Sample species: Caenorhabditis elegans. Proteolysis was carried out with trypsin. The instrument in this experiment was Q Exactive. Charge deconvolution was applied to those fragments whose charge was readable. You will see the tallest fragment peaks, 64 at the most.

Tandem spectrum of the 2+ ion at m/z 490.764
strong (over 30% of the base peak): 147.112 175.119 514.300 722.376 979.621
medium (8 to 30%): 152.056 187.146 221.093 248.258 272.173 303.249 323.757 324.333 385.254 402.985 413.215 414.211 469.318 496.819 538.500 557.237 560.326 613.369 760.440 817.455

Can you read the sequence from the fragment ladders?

Charge 2+ and m/z 490.764 put the neutral mass of the precursor at 979.513 Da.

Here is the y series, read from the C-terminus and starting from water plus a proton (19.018):
y1 175.119: +156.101 = R
y2 272.173: +97.054 = P
y3 385.254: +113.081 = L/I
y4 514.300: +129.046 = E
y5 613.369: +99.069 = V
y6 760.440: +147.071 = F
y7 817.455: +57.015 = G
Going from the last y ion to the whole peptide (MH+): 163.07 = Y

The peptide comes out as YGFVEIPR, calculated mass 979.513 Da. The steps do not tell L from I, so the letters chosen there are not shown by the ladders.

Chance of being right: 99%
Interpreted peaks: {"175.119": "y1", "272.173": "y2", "385.254": "y3", "514.300": "y4", "613.369": "y5", "760.440": "y6", "817.455": "y7", "221.093": "b2"}